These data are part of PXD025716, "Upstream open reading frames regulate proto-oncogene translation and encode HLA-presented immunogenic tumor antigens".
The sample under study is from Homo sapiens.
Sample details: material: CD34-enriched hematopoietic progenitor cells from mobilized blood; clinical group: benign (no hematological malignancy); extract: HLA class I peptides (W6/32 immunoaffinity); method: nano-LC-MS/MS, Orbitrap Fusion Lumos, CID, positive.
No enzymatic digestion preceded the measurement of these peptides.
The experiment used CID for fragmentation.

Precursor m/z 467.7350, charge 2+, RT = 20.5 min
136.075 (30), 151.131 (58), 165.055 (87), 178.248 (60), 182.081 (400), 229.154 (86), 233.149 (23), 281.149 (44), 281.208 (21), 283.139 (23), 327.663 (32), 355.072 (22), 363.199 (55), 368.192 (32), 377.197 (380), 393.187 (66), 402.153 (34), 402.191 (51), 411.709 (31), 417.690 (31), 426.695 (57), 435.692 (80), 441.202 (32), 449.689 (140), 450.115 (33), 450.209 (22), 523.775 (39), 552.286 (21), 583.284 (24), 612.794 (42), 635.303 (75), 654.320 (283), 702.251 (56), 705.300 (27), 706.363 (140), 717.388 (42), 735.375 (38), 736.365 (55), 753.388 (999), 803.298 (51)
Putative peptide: NGKPADAVY
Confidence: 99%
Modifications: none; Chemical formula: C41H63N11O14; Monoisotopic mass: 933.4556 Da; Mass error: -0.2 ppm; Explained intensity: 63%; Backbone bonds with an ion: 4 of 8; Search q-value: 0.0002; Protein match: Ras GTPase-activating protein-binding protein 1 (G3BP1, Q13283); Organism: Homo sapiens; Precursor neutral mass: 933.455 Da; Order not fixed by the main ion series: N1-K3, P4-D6
Peaks accounted for: 182.081 is y1, 281.149 is y2, 635.303 is y6, 583.284 is b6, 654.320 is b7, 327.663 is b7^2, 753.388 is b8, 377.197 is b8^2, 283.139 is b3-NH3, 735.375 is b8-H2O, 736.365 is b8-NH3, 368.192 is b8-H2O^2, 136.075 is imm. Y